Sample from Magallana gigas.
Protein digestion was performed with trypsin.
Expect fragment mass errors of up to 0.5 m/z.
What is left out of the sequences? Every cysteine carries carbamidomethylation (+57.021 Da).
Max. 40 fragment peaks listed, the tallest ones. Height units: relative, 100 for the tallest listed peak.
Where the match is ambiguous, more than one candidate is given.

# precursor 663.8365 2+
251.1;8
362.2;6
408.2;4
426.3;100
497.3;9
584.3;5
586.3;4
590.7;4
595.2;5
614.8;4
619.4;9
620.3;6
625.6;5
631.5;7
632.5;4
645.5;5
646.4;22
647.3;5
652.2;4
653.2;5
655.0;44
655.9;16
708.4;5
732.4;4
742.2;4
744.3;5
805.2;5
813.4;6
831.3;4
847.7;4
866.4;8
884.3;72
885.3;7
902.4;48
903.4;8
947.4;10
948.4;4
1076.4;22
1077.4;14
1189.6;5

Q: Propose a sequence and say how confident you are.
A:
1) HLESQLSEANAK (confidence 99%)

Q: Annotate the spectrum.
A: [(251.1, "b2"), (362.2, "b3-18"), (590.7, "b11^2"), (595.2, "b5"), (619.4, "y6"), (655.0, "p-18^2"), (708.4, "b6"), (732.4, "y7"), (947.4, "y9"), (948.4, "y9 13C"), (1076.4, "y10"), (1077.4, "y10 13C"), (1189.6, "y11")]

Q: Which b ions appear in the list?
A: b2, b5, b6 and b11.

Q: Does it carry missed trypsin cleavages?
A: No, none.

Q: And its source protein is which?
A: Paramyosin (CGI_10025110, K1R1B3), residues 268 to 279.

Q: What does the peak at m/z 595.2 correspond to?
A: The ion b5 gives the peak at m/z 595.2; it corresponds to the first 5 residues (HLESQ), charge 1+.